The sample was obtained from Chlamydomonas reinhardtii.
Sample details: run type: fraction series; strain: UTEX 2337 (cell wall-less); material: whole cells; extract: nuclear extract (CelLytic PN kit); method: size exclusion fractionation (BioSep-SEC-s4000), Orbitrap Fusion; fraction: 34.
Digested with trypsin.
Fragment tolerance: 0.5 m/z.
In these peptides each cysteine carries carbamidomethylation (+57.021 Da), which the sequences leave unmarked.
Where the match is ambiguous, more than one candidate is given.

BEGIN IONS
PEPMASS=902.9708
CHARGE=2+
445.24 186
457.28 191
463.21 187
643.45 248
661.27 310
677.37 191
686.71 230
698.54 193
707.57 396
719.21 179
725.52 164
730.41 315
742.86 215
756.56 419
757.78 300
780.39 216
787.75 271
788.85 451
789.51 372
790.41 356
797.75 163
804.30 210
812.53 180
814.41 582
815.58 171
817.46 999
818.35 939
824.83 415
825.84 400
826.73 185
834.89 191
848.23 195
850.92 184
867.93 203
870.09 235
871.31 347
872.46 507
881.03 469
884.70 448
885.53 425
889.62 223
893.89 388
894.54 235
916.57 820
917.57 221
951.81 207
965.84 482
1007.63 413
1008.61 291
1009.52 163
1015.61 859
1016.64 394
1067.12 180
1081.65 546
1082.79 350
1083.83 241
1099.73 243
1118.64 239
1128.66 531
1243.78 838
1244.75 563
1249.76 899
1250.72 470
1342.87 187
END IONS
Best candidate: EVYAVDIVVSSGEGKPR
Est. probability: 99%
Formula: C79H129N21O27
Share of listed intensity explained: 35%
Cleavages seen: 10 of 16
Protein: Peptidase M24 domain-containing protein (CHLRE_13g604650v5, A8JAW4)
Location: 217-233
Peptide ends: one end was not made by the enzyme
Labelled peaks: b4-H2O (445.24), y4 (457.28), b4 (463.21), y6 (643.45), b6 (677.37), y14-H2O++ (698.54), y14++ (707.57), y7 (730.41), y8 (817.46), b8 (889.62), p-H2O++ (893.89), y9 (916.57), y9 isotope (917.57), y10 (1015.61), y10 isotope (1016.64), y11 (1128.66), y12 (1243.78), y12 isotope (1244.75), y13 (1342.87)